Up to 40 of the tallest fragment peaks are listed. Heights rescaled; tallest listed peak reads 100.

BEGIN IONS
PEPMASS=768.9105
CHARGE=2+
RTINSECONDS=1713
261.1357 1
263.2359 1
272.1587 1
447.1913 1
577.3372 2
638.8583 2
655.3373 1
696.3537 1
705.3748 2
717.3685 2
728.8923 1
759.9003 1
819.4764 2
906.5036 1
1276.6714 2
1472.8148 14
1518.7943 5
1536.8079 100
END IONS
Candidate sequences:
1. M(ox)LGEALSKNPGYIK [very likely, 90%]
Mods: oxidation on M1
Calculated monoisotopic mass: 1535.8018 Da
Precursor mass error: +3.0 ppm
Share of listed intensity explained: 79%
Bonds covered: 5 of 13
Source protein: Prohibitin-2 (PHB2, Q2HJ97)
Peak assignments:
* 447.19 = b4
* 577.34 = y5
* 638.86 = y12++
* 759.90 = precursor-H2O++
* 819.48 = y7
* 906.50 = y8
* 1276.67 = y12
* 1536.81 = precursor

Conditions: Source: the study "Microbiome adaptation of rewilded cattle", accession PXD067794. Sample source (organism): Bos taurus. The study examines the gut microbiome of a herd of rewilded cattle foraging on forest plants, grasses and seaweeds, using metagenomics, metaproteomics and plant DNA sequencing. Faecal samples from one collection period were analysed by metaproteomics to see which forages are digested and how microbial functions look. The sample: material: feces; setting: rewilded free-ranging herd, forest and coastal foraging; extract: microbial cell protein, in-gel tryptic digest. Cleavage enzyme: trypsin. Measured on timsTOF Pro.